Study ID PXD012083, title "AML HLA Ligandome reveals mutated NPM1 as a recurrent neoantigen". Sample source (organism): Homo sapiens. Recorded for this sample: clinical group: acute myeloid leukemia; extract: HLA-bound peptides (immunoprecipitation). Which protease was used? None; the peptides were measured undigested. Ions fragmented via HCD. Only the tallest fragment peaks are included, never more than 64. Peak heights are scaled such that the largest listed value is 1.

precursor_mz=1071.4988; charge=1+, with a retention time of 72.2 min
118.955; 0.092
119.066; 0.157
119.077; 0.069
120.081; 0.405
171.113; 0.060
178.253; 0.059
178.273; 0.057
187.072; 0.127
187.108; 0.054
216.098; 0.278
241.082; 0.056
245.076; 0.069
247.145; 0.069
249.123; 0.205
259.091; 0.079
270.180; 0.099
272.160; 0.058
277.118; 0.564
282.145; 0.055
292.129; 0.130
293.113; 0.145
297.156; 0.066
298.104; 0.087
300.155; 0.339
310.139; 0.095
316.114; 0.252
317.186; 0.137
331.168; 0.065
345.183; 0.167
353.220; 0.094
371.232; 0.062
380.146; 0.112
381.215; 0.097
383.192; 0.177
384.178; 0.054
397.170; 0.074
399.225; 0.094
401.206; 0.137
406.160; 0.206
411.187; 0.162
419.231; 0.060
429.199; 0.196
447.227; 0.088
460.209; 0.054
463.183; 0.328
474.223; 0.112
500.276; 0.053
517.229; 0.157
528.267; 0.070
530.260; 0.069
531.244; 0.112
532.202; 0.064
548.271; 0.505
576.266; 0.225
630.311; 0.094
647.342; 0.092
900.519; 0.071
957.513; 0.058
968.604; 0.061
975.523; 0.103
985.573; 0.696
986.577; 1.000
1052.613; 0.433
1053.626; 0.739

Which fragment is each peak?
310.139 = y2, 397.170 = y3, 277.118 = b2, 406.160 = b3, 463.183 = b4, 576.266 = b5, 292.129 = y2-H2O, 249.123 = a2, 548.271 = a5, 120.081 = imm. F

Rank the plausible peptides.
FEEGLVSQY
Probability: 99%
Close rivals: nothing close